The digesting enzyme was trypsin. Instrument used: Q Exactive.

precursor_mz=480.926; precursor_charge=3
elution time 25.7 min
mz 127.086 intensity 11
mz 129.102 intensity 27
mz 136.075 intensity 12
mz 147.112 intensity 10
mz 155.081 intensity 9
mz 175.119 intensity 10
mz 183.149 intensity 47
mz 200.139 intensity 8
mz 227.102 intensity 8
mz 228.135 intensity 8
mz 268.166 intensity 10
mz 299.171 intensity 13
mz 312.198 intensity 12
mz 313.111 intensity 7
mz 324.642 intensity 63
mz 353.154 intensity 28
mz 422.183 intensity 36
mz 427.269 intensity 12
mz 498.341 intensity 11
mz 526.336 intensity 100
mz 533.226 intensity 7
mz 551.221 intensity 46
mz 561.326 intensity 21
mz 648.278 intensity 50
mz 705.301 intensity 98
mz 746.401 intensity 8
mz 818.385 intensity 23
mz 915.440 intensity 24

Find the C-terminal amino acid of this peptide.
Arginine (R)

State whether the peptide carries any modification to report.
Yes, it carries carbamidomethylation on C11.

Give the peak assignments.
175.119 (y1 +R); 422.183 (y3 +C[Carbamidomethyl]S); 551.221 (y4 +E); 648.278 (y5 +P); 324.642 (y5^2); 705.301 (y6 +G); 353.154 (y6^2); 818.385 (y7 +L); 915.440 (y8 +P); 427.269 (b4); 526.336 (b5 +V); 312.198 (b6^2 +P); 498.341 (a5); 127.086 (GP-28 internal); 155.081 (GP internal); 200.139 (QV-28 internal); 227.102 (PE internal); 228.135 (QV internal); 268.166 (PLG internal); 299.171 (VAQ internal)

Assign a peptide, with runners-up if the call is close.
KVAQVPLGPEC[Carbamidomethyl]SR
Confidence: confident, 99%

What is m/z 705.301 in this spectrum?
m/z 705.301 is identified as y6, representing the last 6 residues (GPECSR), charge 1+.

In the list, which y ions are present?
y1, y3, y4, y5, y6, y7 and y8.

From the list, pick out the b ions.
b4, b5 and b6.

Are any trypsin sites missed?
Uncut after K1; total 1.